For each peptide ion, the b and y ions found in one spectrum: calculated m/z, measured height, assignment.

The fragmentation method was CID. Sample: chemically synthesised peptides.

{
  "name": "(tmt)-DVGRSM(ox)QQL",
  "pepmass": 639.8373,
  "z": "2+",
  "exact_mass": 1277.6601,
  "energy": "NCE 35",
  "mz": [260.160,329.198,345.197,372.714,388.219,389.697,444.266,446.231,501.287,510.261,535.254,574.290,622.286,657.388,744.420,778.388,835.409,891.456,934.477,1019.514],
  "intensity": [30,50,999,100,30,10,160,90,160,170,30,819,200,130,80,10,180,40,959,60],
  "annotation": ["y2","b4 2+","b1","b5 2+","y3","y6 2+","b2","b6 2+","b3","b7 2+","y4","b8 2+","y5","b4","b5","y6","y7","b6","y8","b7"]
}

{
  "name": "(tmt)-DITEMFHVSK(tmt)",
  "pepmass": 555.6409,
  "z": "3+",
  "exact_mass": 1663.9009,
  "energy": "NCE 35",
  "mz": [345.197,350.221,376.276,423.755,458.281,463.308,489.276,562.376,601.807,604.321,645.323,660.863,688.371,699.435,819.412,846.503,966.480],
  "intensity": [20,170,170,30,10,999,70,420,350,20,110,50,200,110,230,10,539],
  "annotation": ["b1","y4 2+","y1","y5 2+","b2","y2","y6 2+","y3","b8 2+","y8 2+","b9 2+","y9 2+","b4","y4","b5","y5","b6"]
}

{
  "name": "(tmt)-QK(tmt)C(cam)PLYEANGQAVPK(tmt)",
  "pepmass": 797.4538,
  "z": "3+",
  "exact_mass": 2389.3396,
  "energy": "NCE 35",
  "mz": [358.229,376.276,438.262,473.328,486.789,543.331,572.397,624.862,643.434,653.354,689.384,715.487,724.902,758.422,771.493,781.924,810.434,828.514,874.464,875.517,909.982,942.557,959.516,1013.594,1017.066,1085.654,1142.637,1248.718,1377.760,1448.797],
  "intensity": [20,150,40,999,20,140,150,200,220,10,390,30,290,20,90,270,130,100,569,320,729,90,899,50,20,40,20,20,20,10],
  "annotation": ["b1","y1","b3 2+","y2","b4 2+","b5 2+","y3","b6 2+","y4","y10 2+","b7 2+","b2","b8 2+","y12 2+","y5","b9 2+","b10 2+","y6","b11 2+","b3","b12 2+","y7","b13 2+","y8","y14 2+","b5","y9","b6","b7","b8"]
}

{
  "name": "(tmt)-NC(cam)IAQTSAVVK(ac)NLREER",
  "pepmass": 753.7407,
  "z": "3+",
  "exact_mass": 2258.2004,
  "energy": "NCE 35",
  "mz": [295.156,304.162,344.213,351.698,433.204,493.773,504.244,543.307,589.305,592.841,617.328,628.359,671.875,688.365,702.389,722.395,722.399,779.416,786.429,816.432,821.947,835.958,878.489,914.009,917.471,958.505,978.530,986.538,1004.503,1043.052,1075.540,1085.606,1174.609,1273.677],
  "intensity": [30,230,90,10,60,40,130,20,50,20,170,30,30,190,20,599,430,10,40,130,150,20,120,180,40,190,999,40,30,699,60,20,60,40],
  "annotation": ["y4 2+","y2","b1","y5 2+","y3","y7 2+","b2","y8 2+","y4","y9 2+","b3","y10 2+","y11 2+","b4","y5","b11 2+","y12 2+","b12 2+","y13 2+","y6","y14 2+","b13 2+","y15 2+","b14 2+","b6","y16 2+","b15 2+","y7","b7","b16 2+","b8","y8","b9","b10"]
}

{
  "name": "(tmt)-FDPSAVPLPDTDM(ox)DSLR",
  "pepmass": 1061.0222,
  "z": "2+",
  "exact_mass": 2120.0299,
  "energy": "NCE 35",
  "mz": [375.235,377.239,492.266,637.297,676.350,747.387,846.456,853.372,943.509,1268.672,1275.589,1374.657,1445.694,1484.747,1629.779,1631.782,1744.806,1746.809],
  "intensity": [86,29,999,114,29,200,571,257,57,257,457,57,29,171,799,29,29,57],
  "annotation": ["y3","b1","b2","y5","b4","b5","b6","y7","b7","b10","y11","y12","y13","b12","y15","b13","y16","b14"]
}